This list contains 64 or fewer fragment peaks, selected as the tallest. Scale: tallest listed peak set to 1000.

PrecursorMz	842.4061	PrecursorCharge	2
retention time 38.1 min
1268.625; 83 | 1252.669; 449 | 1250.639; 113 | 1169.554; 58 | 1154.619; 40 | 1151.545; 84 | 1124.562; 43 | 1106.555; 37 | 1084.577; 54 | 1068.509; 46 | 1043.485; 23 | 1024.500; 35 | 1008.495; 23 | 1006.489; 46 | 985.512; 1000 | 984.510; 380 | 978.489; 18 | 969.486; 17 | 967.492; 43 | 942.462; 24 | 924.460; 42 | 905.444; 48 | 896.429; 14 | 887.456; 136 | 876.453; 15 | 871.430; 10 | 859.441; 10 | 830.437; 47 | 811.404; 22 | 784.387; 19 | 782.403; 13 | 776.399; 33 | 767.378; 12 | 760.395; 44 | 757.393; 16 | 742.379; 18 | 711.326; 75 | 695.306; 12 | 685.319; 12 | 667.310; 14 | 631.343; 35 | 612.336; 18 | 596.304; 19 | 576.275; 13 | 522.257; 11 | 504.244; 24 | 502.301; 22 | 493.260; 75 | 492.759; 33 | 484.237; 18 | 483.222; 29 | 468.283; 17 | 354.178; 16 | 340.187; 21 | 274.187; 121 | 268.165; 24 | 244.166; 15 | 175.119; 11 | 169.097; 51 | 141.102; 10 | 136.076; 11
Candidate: GLINDGATC(+57.02)FIYDPK
Conf.: fairly confident, 90%
Modifications: carbamidomethylation on C9 | Precursor mass error: +0.1 ppm | Matched intensity: 3% | Bond coverage: 5 of 14 | Residues whose order the peaks leave open: G1-A7, F10-I11, Y12-D13, P14-K15
Peak labels: {"y(2)+": 244.166, "y(4)+": 522.257, "y(6)+": 782.403, "y(8)+": 1043.485, "b(8)+": 742.379, "y(4)-H2O+": 504.244, "immonium Y": 136.076}

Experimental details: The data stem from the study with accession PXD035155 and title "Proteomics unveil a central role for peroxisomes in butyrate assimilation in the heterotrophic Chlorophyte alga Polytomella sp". Sample species: Polytomella sp. SAG 198.80. Experimental condition: strain: SAG 198.80; material: cells; medium: HBP medium with butyrate (1 gC/L); time: exponential growth phase. For digestion, trypsin was used. Spectrometer: Q Exactive HF.